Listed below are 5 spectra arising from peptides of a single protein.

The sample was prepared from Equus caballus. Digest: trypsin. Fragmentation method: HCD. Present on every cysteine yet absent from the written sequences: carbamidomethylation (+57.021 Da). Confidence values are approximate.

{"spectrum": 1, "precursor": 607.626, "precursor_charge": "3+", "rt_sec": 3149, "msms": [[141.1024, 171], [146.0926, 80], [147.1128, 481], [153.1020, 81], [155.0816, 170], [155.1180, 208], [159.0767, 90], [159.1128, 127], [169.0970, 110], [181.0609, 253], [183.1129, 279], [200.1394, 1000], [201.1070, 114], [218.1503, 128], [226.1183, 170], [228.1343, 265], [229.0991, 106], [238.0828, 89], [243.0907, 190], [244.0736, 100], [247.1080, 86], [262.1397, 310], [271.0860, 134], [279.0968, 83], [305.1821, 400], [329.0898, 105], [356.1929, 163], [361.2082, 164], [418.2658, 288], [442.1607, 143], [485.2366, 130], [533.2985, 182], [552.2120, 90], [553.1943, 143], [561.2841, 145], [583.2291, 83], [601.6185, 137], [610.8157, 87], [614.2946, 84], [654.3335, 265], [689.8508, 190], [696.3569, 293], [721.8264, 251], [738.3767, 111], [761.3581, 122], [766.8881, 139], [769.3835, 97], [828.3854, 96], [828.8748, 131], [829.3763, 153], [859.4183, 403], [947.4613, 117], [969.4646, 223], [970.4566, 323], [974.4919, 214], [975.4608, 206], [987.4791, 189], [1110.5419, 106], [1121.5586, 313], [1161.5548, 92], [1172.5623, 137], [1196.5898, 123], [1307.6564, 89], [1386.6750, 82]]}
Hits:
- QCGPASVFGVREGDVDK	almost certain, 99%
Marked peaks: 147.1128 = y1 | 226.1183 = internal GPA | 262.1397 = y2 | 271.0860 = b2-H2O | 329.0898 = b3-NH3 | 361.2082 = y3 | 561.2841 = y10(2+) | 583.2291 = b6-H2O | 601.6185 = p-H2O(3+) | 610.8157 = y11(2+) | 654.3335 = y12(2+) | 689.8508 = y13(2+) | 721.8264 = b14-H2O(2+) | 738.3767 = y14(2+) | 766.8881 = y15(2+) | 828.8748 = b16-H2O(2+) | 829.3763 = b16-H2O(2+) isotope | 974.4919 = y9 | 1121.5586 = y10 | 1307.6564 = y12

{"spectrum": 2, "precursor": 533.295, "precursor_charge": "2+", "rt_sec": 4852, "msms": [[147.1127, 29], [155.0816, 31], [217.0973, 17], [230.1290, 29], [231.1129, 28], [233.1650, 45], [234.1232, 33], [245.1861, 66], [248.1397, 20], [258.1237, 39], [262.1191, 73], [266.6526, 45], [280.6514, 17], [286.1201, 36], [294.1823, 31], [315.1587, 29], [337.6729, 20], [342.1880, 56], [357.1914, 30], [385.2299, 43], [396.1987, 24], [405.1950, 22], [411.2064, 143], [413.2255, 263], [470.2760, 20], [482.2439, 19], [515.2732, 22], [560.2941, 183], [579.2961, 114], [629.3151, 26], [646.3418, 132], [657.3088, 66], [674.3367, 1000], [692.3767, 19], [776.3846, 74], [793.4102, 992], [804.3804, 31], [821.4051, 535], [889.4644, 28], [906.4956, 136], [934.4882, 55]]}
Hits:
- RGQAFNFLL	almost certain, 99%
Marked peaks: 234.1232 = internal FN-CO | 245.1861 = y2 | 262.1191 = internal FN | 280.6514 = b5(2+) | 337.6729 = b6(2+) | 342.1880 = b3 | 385.2299 = a4 | 396.1987 = b4-NH3 | 411.2064 = b7(2+) | 413.2255 = b4 | 560.2941 = b5 | 646.3418 = a6 | 657.3088 = b6-NH3 | 674.3367 = b6 | 793.4102 = a7 | 804.3804 = b7-NH3 | 821.4051 = b7 | 906.4956 = a8 | 934.4882 = b8

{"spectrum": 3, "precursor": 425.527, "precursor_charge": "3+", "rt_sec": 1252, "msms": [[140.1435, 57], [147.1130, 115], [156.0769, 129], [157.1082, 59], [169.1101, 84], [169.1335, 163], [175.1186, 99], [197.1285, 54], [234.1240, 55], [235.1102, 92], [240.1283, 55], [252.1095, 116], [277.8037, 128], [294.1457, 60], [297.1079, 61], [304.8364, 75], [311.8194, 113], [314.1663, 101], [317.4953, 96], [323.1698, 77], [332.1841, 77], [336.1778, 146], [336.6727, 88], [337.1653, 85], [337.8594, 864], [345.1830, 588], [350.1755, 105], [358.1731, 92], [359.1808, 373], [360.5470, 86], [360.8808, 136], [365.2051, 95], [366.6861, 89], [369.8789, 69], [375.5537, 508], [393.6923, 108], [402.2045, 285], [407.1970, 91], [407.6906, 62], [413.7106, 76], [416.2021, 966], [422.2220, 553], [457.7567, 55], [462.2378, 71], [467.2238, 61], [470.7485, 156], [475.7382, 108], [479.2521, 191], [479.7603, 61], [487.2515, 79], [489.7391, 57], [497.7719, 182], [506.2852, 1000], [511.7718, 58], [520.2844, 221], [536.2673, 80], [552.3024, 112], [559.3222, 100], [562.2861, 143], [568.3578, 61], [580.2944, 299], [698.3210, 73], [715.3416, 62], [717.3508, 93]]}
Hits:
- RAHNTHNFYD	almost certain, 99%
Marked peaks: 240.1283 = b4(2+) | 297.1079 = y2 | 350.1755 = b6-H2O(2+) | 359.1808 = b6(2+) | 365.2051 = b3 | 407.1970 = b7-H2O(2+) | 407.6906 = b7-NH3(2+) | 416.2021 = b7(2+) | 479.2521 = b4 | 489.7391 = b8(2+) | 552.3024 = a5 | 562.2861 = b5-H2O | 580.2944 = b5 | 717.3508 = b6

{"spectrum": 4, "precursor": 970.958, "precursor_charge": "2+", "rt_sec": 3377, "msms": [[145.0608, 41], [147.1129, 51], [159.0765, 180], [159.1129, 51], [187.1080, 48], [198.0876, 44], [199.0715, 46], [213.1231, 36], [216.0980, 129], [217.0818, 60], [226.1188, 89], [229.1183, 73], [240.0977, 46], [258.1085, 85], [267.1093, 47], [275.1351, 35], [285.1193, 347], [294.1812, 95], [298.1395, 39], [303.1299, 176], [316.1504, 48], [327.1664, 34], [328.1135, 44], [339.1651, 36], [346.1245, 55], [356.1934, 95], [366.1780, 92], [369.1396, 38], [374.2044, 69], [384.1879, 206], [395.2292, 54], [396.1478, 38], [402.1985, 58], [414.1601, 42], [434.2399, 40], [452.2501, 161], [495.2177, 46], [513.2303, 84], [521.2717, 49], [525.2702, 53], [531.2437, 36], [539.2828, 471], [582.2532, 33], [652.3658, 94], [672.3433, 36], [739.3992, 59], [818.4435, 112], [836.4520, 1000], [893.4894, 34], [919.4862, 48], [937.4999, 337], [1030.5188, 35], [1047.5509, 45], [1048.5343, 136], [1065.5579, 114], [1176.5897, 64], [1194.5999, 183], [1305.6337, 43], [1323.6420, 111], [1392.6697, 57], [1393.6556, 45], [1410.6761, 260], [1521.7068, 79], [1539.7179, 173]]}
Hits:
- SAGSVESEEQTPSISGTFK	almost certain, 99%
Marked peaks: 145.0608 = internal GS | 147.1129 = y1 | 159.0765 = b2 | 159.1129 = internal SV-CO | 187.1080 = internal SV | 198.0876 = b3-H2O | 199.0715 = internal ES-H2O | 216.0980 = b3 | 217.0818 = internal ES | 229.1183 = internal VE | 240.0977 = internal EQ-H2O | 258.1085 = internal EQ | 275.1351 = a4 | 285.1193 = b4-H2O | 294.1812 = y2 | 298.1395 = internal SVE-H2O | 303.1299 = b4 | 316.1504 = internal SVE | 327.1664 = internal QTP | 328.1135 = internal ESE-H2O | 346.1245 = internal ESE | 374.2044 = a5 | 384.1879 = b5-H2O | 395.2292 = y3 | 402.1985 = b5 | 434.2399 = y4-H2O | 452.2501 = y4 | 513.2303 = b6-H2O | 521.2717 = y5-H2O | 531.2437 = b6 | 539.2828 = y5 | 652.3658 = y6 | 739.3992 = y7 | 818.4435 = y8-H2O | 836.4520 = y8 | 919.4862 = y9-H2O | 937.4999 = y9 | 1047.5509 = y10-H2O | 1048.5343 = y10-NH3 | 1065.5579 = y10 | 1176.5897 = y11-H2O | 1194.5999 = y11 | 1305.6337 = y12-H2O | 1323.6420 = y12 | 1392.6697 = y13-H2O | 1393.6556 = y13-NH3 | 1410.6761 = y13 | 1521.7068 = y14-H2O | 1539.7179 = y14

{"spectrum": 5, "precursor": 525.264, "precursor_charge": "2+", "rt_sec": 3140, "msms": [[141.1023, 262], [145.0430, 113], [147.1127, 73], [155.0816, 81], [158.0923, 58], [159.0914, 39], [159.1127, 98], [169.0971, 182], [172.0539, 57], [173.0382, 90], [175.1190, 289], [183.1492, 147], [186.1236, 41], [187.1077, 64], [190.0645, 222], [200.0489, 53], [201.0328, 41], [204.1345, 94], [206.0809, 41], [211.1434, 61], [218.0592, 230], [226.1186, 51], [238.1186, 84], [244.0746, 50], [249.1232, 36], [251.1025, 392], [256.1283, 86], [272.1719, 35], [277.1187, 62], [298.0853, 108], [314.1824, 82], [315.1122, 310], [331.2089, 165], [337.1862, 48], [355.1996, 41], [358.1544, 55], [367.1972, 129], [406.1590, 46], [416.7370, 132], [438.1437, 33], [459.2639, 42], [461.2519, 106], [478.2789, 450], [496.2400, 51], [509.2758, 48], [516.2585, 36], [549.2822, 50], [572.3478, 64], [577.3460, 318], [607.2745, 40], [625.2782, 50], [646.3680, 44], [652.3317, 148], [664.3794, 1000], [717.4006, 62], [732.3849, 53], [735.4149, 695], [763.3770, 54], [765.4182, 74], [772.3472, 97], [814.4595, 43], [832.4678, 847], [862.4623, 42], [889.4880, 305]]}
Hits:
- CGPASVFGVR	almost certain, 99%
Marked peaks: 141.1023 = internal PA-CO | 155.0816 = internal GP | 158.0923 = y1-NH3 | 159.1127 = internal SV-CO | 169.0971 = internal PA | 175.1190 = y1 | 187.1077 = internal SV | 190.0645 = a2 | 200.0489 = b2-H2O | 218.0592 = b2 | 226.1186 = internal GPA | 238.1186 = internal PAS-H2O | 256.1283 = internal PAS | 314.1824 = y3-NH3 | 315.1122 = b3 | 331.2089 = y3 | 355.1996 = internal PASV | 416.7370 = y8(2+) | 461.2519 = y4-NH3 | 478.2789 = y4 | 516.2585 = p-H2O(2+) | 577.3460 = y5 | 646.3680 = y6-H2O | 664.3794 = y6 | 717.4006 = y7-H2O | 735.4149 = y7 | 814.4595 = y8-H2O | 832.4678 = y8 | 889.4880 = y9

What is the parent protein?
protein-glutamine gamma-glutamyltransferase (TGM3, F6YMM5).

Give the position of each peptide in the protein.
RAHNTHNFYD (18-27), RGQAFNFLL (34-42), QCGPASVFGVREGDVDK (367-383), CGPASVFGVR (368-377), SAGSVESEEQTPSISGTFK (471-489).

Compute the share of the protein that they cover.
8% of the protein: 55 of 694 residues.